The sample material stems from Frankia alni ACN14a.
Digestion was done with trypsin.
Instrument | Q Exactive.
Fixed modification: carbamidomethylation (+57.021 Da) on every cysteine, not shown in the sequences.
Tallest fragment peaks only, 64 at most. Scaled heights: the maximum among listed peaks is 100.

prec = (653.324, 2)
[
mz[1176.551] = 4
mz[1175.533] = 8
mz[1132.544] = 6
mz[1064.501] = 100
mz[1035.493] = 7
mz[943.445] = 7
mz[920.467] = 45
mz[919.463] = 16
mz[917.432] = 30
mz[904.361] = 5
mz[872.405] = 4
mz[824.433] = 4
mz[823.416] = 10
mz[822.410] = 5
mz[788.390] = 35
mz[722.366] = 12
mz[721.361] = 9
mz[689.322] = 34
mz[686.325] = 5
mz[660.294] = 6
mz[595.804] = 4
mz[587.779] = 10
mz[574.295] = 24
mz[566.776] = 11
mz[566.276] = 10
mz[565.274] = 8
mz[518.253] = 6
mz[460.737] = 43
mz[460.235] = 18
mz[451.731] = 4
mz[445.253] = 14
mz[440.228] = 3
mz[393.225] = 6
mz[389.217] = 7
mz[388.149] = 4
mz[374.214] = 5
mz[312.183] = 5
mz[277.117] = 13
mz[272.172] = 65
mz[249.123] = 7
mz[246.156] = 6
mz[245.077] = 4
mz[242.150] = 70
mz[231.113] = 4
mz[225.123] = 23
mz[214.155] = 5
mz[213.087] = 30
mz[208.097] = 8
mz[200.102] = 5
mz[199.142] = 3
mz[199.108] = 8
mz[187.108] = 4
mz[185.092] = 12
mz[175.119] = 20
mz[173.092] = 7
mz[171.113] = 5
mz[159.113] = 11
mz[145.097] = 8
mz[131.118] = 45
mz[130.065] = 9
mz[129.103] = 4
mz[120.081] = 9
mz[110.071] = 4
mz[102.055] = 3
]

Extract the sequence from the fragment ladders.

Precursor m/z 653.324, charge 2+, neutral mass 1304.633 Da.

y ladder, read from the C-terminal end, beginning with water plus a proton (19.018):
y1 175.119: +156.101 = R
y2 246.156: +71.037 = A
y3 374.214: +128.058 = Q
y4 445.253: +71.039 = A
y5 574.295: +129.042 = E
y6 689.322: +115.027 = D
y7 788.390: +99.068 = V
y8 917.432: +129.042 = E
y9 1064.501: +147.069 = F
Beyond the last y ion, up to the whole peptide (MH+): 241.14 = tentatively L/I + Q, order unknown

From the N-terminus, the b series, with one proton (1.007) as its origin:
b2 242.150: +241.143 = tentatively L/I + Q, order unknown
b3 389.217: +147.067 = F

These steps get as far as [241.143]FEVDEAQAR, leaving the gaps open.

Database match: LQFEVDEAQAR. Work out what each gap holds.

LQ accounts for the 241.143 gap (calc. 241.143).
Whole peptide: calculated 1304.636 Da, measured 1304.633.

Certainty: 0.99
Identified fragments:
immonium E 102.055
immonium F 120.081
y1 175.119
int(AQ) 200.102
a2 214.155
b2-NH3 225.123
b2 242.150
int(DE) 245.077
y2 246.156
int(FE-CO) 249.123
int(FE) 277.117
y3 374.214
b3 389.217
y4 445.253
y5 574.295
y10-H2O(2+) 587.779
y6 689.322
y7 788.390
y8 917.432
y9 1064.501
y10-NH3 1175.533
Probable second peptide in the scan: SVAYHGAWALDEGTDDPR, charge 3, m/z 653.97; its peaks: b2 187.108, y2 272.172, y6 660.294, b7 686.325, b8 872.405, y8 904.361, b9 943.445